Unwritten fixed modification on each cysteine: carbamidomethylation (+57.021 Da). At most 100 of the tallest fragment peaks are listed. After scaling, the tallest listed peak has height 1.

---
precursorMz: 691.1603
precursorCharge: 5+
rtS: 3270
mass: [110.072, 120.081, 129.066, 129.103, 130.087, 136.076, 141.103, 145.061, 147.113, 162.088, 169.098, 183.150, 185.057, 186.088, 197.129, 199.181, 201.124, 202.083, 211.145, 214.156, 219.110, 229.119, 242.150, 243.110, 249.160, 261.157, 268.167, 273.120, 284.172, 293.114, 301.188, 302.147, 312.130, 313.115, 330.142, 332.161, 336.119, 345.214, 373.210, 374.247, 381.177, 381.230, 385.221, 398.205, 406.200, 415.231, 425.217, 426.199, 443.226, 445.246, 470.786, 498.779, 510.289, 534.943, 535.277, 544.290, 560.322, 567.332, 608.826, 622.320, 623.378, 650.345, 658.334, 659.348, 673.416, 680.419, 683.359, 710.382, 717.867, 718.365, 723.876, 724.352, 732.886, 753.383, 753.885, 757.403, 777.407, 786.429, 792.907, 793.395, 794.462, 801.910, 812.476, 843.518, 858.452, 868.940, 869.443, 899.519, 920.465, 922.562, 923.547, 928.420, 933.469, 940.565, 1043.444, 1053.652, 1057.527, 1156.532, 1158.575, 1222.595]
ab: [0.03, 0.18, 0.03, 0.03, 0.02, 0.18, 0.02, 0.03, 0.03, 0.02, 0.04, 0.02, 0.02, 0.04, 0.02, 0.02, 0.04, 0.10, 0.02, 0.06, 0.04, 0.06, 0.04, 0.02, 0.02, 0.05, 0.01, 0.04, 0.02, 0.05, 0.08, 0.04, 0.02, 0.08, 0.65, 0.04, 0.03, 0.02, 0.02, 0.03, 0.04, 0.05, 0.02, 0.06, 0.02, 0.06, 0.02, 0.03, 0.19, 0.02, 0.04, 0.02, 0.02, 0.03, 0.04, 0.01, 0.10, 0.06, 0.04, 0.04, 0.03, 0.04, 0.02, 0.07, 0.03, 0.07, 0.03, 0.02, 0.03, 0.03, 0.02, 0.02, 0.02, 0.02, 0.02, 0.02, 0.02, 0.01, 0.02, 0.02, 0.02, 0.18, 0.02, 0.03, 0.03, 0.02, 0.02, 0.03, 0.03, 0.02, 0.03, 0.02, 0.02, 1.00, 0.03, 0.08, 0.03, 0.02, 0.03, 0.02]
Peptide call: KLMHIYLTTDTFSGQLPAYLTHYVNYPHK
P(correct): 99%
Elemental formula: C162H239N39O43S | Calculated monoisotopic mass: 3450.7435 Da | Error: +6.3 ppm | Share of listed intensity explained: 28% | Bond coverage: 20 of 28 | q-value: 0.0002 | Measured neutral mass: 3450.765 Da | Order not fixed by the main ion series: K1-H4, T8-D10, S13-Q15, Y19-L20
Ion assignments:
110.072 → H immonium
120.081 → F immonium
129.103 → y1-H2O
130.087 → y1-NH3
136.076 → Y immonium
147.113 → y1
273.120 → SGQ internal
284.172 → y2
332.161 → PAY internal
381.230 → y3
445.246 → LPAY internal
510.289 → b4
534.943 → y13(3+)
535.277 → y13(3+) 13C
544.290 → y4
608.826 → b10(2+)
623.378 → b5
650.345 → b11-H2O(2+)
658.334 → y5
659.348 → b11(2+)
717.867 → y11(2+)
718.365 → y11(2+) 13C
723.876 → b12-H2O(2+)
732.886 → b12(2+)
753.383 → y12(2+)
753.885 → y12(2+) 13C
757.403 → y6
786.429 → b6
792.907 → y13-H2O(2+)
793.395 → y13-NH3(2+)
801.910 → y13(2+)
858.452 → y14(2+)
868.940 → b15(2+)
869.443 → b15(2+) 13C
899.519 → b7
920.465 → y7
1057.527 → y8
1158.575 → y9

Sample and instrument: The peptides come from proteins digested with trypsin. The measurements used Q Exactive HF-X as the mass spectrometer and HCD for fragmentation.